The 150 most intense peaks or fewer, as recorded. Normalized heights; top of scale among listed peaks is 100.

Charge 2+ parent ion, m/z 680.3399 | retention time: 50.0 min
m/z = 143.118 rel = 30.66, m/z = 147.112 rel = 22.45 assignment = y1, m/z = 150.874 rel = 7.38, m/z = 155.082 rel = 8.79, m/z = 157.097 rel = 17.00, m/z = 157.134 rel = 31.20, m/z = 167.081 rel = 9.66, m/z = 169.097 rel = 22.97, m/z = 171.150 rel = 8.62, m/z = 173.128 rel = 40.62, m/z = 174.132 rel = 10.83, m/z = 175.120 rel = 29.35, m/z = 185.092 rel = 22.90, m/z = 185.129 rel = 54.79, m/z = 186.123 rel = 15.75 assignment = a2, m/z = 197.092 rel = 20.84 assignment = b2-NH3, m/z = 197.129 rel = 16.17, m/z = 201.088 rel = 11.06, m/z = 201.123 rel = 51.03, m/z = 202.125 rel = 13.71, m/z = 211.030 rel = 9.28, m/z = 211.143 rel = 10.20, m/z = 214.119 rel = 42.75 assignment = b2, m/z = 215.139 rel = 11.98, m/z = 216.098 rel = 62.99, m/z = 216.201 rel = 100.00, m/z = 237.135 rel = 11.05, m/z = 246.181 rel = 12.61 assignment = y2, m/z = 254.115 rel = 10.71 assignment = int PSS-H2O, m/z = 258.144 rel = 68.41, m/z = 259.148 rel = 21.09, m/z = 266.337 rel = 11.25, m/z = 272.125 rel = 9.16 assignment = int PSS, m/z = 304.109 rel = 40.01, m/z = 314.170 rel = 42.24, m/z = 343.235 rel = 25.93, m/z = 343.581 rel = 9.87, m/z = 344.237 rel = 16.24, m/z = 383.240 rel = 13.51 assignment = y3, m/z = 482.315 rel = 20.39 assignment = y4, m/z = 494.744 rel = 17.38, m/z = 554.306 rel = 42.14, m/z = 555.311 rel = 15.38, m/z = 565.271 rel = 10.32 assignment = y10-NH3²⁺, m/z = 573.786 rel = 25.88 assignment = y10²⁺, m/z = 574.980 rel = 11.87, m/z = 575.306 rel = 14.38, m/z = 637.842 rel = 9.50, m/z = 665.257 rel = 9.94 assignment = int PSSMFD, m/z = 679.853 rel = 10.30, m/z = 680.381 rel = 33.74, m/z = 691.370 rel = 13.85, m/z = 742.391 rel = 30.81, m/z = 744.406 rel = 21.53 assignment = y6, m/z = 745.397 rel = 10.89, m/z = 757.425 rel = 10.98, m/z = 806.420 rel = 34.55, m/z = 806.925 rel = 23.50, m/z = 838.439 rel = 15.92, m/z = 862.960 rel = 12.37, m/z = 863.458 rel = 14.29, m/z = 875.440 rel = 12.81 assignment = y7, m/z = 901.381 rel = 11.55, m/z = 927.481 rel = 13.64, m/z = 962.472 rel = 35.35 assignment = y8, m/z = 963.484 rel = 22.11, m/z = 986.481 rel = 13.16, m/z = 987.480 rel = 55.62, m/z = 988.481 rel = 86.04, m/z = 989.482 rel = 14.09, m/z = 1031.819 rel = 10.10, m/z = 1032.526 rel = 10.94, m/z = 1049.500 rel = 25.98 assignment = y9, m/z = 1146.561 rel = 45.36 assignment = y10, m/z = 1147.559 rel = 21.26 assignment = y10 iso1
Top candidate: VNPSSMFDVHVK
Conf.: very strong
Other contenders: n/a
Modifications: none | Chemical formula: C60H94N16O18S | Error: -0.0 ppm | Cleavages seen: 9 of 11 | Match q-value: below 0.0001 | Species: Bos taurus | Precursor neutral mass: 1358.665 Da

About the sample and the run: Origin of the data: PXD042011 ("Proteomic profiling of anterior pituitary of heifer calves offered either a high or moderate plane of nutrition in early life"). Species of origin: Bos taurus. Cleaved with trypsin. Spectra were acquired by HCD fragmentation; the instrument was Q Exactive HF.